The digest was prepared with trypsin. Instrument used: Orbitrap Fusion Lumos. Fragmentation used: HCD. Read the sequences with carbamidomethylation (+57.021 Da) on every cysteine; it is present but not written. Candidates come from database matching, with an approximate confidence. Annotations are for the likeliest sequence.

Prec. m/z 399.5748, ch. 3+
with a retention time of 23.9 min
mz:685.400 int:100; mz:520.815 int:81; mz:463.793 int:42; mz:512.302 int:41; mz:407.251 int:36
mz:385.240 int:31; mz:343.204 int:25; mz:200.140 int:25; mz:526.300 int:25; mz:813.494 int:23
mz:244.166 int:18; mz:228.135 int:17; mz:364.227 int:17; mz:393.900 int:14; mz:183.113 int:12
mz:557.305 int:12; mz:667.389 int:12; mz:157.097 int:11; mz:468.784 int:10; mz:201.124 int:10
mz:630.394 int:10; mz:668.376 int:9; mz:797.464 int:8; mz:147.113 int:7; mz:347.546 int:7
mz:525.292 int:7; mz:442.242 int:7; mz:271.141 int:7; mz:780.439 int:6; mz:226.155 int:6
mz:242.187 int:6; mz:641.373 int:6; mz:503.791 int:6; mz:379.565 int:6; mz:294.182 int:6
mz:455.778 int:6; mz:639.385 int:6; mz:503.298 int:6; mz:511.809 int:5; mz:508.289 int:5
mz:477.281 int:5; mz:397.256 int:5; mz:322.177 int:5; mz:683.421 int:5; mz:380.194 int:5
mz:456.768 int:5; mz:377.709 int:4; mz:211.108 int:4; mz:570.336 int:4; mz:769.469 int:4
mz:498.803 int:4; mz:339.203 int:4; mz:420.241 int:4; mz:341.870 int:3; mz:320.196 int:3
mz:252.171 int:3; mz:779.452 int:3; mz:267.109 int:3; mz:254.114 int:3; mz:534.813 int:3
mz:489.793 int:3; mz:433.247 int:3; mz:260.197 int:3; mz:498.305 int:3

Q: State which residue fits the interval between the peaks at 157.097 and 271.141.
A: The spacing of 114.044 matches asparagine (N), whose residue mass is 114.043.

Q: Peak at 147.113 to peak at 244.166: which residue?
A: The gap comes to 97.053. The residue that fits is proline (P), residue mass 97.053.

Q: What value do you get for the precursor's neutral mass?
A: 1195.703 Da; that is (m/z − 1.00728) times 3.

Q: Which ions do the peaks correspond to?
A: 685.400: y(6), 520.815: y(9)(2+), 463.793: y(8)(2+), 512.302: y(9)-NH3(2+), 407.251: y(7)(2+), 343.204: y(6)(2+), 200.140: internal-NL-CO, 813.494: y(7), 244.166: y(2), 228.135: internal-NL, 393.900: parent-NH3(3+), 667.389: y(6)-H2O, 157.097: b(1), 668.376: y(6)-NH3, 147.113: y(1), 347.546: y(9)(3+), 442.242: internal-PRST, 271.141: b(2), 226.155: y(2)-H2O, 242.187: internal-LK, 511.809: y(9)-H2O(2+), 477.281: b(8)(2+), 570.336: y(5)-H2O, 254.114: b(2)-NH3

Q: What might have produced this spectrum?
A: (+43.01)-LNLKPRSTPK (prob. 85%)